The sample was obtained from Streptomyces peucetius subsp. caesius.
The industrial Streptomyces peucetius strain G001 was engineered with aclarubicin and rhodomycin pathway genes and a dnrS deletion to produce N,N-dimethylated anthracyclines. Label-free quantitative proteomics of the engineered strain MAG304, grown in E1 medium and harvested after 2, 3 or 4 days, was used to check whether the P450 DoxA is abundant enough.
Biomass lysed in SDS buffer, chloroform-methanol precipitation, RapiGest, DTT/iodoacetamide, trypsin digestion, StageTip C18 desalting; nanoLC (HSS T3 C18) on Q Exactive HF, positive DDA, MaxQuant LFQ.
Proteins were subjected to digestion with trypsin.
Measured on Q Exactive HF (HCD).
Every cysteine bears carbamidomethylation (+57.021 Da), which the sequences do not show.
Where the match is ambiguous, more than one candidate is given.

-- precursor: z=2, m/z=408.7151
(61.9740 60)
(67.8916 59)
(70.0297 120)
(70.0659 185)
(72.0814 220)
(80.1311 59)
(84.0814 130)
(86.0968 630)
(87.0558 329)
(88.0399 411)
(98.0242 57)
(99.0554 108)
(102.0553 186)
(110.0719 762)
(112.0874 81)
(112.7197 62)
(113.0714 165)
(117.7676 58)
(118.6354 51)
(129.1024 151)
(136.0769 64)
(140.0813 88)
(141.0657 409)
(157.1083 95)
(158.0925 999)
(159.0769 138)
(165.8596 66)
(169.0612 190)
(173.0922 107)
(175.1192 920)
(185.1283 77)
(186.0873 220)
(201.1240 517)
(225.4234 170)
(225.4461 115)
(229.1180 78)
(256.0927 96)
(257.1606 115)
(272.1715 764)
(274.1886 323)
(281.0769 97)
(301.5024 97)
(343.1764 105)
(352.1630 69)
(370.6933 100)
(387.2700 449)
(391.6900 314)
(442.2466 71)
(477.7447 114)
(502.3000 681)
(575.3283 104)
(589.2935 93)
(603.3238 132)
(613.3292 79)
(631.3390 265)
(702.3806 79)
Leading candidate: NAEDLVR
Posterior probability: 99%
Modifications: none; Molecular formula: C33H57N11O13; Precursor error: +2.3 ppm; Intensity explained: 57%; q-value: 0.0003; Source protein: Depupylase/deamidase Dop (dop, A0ABY6IHC8); Taxon: Streptomyces peucetius
Explained peaks: immonium V = 72.0814 | immonium L/I = 86.0968 | a1 = 87.0558 | immonium D = 88.0399 | immonium E = 102.0553 | immonium R-NH3 = 112.0874 | y1-H2O = 157.1083 | a2 = 158.0925 | b2-NH3 = 169.0612 | y1 = 175.1192 | b2 = 186.0873 | int. DL-CO = 201.1240 | int. DL = 229.1180 | y2-NH3 = 257.1606 | y2 = 274.1886 | y6-NH3^2 = 343.1764 | y3 = 387.2700 | y4 = 502.3000 | y5-H2O = 613.3292 | y5 = 631.3390 | y6 = 702.3806